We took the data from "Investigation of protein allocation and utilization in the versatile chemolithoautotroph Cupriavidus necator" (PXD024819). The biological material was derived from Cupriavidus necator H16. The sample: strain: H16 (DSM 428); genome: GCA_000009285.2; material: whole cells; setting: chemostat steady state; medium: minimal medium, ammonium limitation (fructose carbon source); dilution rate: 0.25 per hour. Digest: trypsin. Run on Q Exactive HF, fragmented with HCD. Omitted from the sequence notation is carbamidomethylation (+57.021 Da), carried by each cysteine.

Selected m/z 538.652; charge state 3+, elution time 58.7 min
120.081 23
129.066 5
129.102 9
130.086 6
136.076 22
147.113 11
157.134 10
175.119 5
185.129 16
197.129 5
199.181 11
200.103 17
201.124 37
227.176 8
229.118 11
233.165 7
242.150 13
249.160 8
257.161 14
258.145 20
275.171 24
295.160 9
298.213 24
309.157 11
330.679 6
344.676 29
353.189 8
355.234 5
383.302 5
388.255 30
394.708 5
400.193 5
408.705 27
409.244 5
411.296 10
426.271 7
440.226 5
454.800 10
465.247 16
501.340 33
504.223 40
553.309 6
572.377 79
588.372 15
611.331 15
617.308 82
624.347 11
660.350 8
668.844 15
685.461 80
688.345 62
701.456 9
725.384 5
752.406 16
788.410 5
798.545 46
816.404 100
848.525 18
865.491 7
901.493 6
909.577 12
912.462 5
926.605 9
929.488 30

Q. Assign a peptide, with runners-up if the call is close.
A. M(+15.99)RAELAQLLALLQK [very high]

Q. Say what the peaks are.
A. 147.113: y1, 275.171: y2, 388.255: y3, 501.340: y4, 572.377: y5, 685.461: y6, 798.545: y7, 926.605: y8, 504.223: b4, 617.308: b5, 309.157: b5²⁺, 688.345: b6, 344.676: b6²⁺, 816.404: b7, 408.705: b7²⁺, 929.488: b8, 465.247: b8²⁺, 129.102: y1-H2O, 130.086: y1-NH3, 257.161: y2-H2O, 258.145: y2-NH3, 909.577: y8-NH3, 440.226: b4-CH4SO, 553.309: b5-CH4SO, 624.347: b6-CH4SO, 752.406: b7-CH4SO, 400.193: b7-NH3²⁺, 865.491: b8-CH4SO, 912.462: b8-NH3, 660.350: a6, 788.410: a7, 901.493: a8, 157.134: int. LA-CO, 185.129: int. LA, 199.181: int. LL-CO, 200.103: int. AQ, 227.176: int. LL, 242.150: int. QL, 298.213: int. LLA, 355.234: int. QLL, 411.296: int. LLAL, 426.271: int. LAQL

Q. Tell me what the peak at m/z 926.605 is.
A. m/z 926.605 = y8; the last 8 residues (QLLALLQK), charge 1+.

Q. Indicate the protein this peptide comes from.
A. Acetyl-coenzyme A carboxylase carboxyl transferase subunit beta (accD, Q0K8H8), residues 270 to 283.